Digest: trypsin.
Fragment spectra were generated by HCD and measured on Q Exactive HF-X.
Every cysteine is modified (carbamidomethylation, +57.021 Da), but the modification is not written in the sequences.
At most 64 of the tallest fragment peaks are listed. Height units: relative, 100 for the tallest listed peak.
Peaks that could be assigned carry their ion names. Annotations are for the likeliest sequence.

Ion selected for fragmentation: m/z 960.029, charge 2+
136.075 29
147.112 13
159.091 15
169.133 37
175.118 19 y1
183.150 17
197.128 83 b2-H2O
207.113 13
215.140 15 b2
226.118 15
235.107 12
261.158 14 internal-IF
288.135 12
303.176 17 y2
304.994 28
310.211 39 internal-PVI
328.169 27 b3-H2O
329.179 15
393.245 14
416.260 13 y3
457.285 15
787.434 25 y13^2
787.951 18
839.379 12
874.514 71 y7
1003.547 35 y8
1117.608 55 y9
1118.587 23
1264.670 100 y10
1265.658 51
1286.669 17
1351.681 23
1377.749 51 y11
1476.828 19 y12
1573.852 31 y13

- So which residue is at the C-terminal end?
  Arginine, written R.

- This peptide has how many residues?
  Its length is 16 residues.

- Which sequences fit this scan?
  ITMPVIFNEPITFLQR (confident, 99%)